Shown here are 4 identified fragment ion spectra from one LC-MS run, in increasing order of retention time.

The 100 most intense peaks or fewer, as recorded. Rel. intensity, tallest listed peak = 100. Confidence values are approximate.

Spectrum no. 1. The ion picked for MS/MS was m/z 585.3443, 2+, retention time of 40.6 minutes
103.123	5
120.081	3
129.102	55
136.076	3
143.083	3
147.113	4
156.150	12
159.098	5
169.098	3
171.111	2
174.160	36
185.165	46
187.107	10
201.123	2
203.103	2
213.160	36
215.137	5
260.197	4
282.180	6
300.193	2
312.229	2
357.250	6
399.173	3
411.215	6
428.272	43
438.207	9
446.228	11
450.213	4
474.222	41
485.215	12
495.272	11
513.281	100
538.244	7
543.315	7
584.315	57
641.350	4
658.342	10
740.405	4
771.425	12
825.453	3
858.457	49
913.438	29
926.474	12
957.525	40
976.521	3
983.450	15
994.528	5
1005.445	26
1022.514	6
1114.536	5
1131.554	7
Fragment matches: 129.102 -> y1-H2O | 858.457 -> y8 | 185.165 -> a2 | 957.525 -> y9 | 213.160 -> b2 | 771.425 -> y7 | 658.342 -> y6 | 543.315 -> y5 | 282.180 -> int. PAL | 147.113 -> y1 | 260.197 -> y2 | 312.229 -> b3 | 300.193 -> int. LVS
Candidate peptides: {"VLVSLDDPALK": 0.98}

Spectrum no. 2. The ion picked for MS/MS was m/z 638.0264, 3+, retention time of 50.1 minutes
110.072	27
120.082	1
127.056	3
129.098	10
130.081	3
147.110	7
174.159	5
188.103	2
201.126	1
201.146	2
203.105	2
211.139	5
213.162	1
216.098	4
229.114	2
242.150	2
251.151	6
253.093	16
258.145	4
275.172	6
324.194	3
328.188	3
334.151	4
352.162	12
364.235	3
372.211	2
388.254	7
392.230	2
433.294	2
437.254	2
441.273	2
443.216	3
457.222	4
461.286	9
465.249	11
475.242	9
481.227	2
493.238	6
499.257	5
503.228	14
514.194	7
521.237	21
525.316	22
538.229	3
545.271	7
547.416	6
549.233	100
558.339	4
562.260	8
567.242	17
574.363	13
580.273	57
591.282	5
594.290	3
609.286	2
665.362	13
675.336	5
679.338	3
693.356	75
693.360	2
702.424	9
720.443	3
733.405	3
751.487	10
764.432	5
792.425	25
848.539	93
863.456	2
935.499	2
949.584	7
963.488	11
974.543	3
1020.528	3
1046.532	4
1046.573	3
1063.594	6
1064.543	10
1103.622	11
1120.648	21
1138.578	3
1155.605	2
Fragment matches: 848.539 -> y7 | 693.356 -> b6 | 580.273 -> b5 | 110.072 -> H immonium | 792.425 -> b7 | 525.316 -> y4 | 1120.648 -> y10 | 253.093 -> b2 | 665.362 -> a6 | 352.162 -> b3 | 1103.622 -> y10-NH3 | 465.249 -> b4 | 963.488 -> b9 | 1064.543 -> b10 | 751.487 -> y6 | 461.286 -> int. PLIH | 562.260 -> b5-H2O | 949.584 -> y8 | 388.254 -> y3 | 147.110 -> y1 | 251.151 -> int. IH | 275.172 -> y2 | 764.432 -> a7 | 1046.532 -> b10-H2O | 216.098 -> int. NT | 258.145 -> y2-NH3 | 334.151 -> b3-H2O | 443.216 -> int. DVID | 364.235 -> int. LIH | 328.188 -> int. DVI | 188.103 -> int. NT-CO | 935.499 -> a9 | 441.273 -> int. VIDL | 242.150 -> int. LQ | 437.254 -> a4
Candidate peptides: {"HDVIDLVGNTPLIHLQK": 0.99}

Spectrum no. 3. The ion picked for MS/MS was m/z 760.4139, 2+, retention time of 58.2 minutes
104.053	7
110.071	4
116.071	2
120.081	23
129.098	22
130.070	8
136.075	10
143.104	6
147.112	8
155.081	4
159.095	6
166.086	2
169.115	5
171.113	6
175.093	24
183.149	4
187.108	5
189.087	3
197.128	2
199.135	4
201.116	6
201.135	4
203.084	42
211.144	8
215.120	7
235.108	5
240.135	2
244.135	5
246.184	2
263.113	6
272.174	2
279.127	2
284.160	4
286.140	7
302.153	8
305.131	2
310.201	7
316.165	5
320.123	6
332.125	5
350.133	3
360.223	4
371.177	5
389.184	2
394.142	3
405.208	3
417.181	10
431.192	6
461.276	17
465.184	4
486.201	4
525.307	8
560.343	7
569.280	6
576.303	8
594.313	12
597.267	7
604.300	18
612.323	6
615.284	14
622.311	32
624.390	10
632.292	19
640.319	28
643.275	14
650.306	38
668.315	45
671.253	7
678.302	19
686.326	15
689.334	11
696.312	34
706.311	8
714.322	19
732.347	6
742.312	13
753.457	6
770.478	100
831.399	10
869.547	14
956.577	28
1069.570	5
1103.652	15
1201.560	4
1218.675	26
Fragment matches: 770.478 -> y7 | 203.084 -> b2 | 956.577 -> y9 | 1218.675 -> y11 | 175.093 -> a2 | 120.081 -> F immonium | 461.276 -> y4 | 1103.652 -> y10 | 869.547 -> y8 | 417.181 -> b4 | 525.307 -> int. PLVTN | 147.112 -> y1 | 302.153 -> b3 | 560.343 -> y5 | 286.140 -> int. AVD | 104.053 -> M immonium | 753.457 -> y7-NH3 | 732.347 -> b7-H2O | 332.125 -> int. DFS-H2O | 360.223 -> y3 | 284.160 -> int. SVP | 350.133 -> int. DFS | 389.184 -> a4 | 246.184 -> y2
Candidate peptides: {"MAVDFSVPLVTNVK": 0.99}

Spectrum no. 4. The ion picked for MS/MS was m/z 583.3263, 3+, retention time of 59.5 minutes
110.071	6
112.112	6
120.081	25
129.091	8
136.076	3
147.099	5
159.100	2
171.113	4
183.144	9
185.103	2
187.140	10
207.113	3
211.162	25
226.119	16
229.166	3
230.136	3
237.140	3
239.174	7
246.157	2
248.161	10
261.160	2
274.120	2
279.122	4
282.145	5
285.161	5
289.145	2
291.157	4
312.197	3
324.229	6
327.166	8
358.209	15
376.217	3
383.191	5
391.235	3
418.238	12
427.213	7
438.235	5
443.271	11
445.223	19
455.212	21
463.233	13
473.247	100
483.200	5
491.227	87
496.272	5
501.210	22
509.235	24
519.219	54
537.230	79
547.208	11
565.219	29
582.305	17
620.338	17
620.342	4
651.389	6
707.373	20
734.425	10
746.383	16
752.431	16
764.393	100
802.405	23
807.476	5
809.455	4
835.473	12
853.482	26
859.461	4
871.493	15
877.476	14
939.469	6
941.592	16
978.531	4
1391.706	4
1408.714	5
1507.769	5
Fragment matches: 764.393 -> y7 | 853.482 -> b8-H2O | 120.081 -> F immonium | 707.373 -> y6 | 752.431 -> b7-H2O | 746.383 -> y7-H2O | 871.493 -> b8 | 358.209 -> y3-H2O | 877.476 -> y8 | 248.161 -> y2 | 327.166 -> int. PQT | 651.389 -> b6-H2O | 324.229 -> b3 | 978.531 -> y9 | 620.342 -> y5 | 859.461 -> y8-H2O | 376.217 -> y3 | 237.140 -> y4(2+)
Candidate peptides: {"LPLFPTTTIGSFPQTK": 0.99}

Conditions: Proteolysis: trypsin.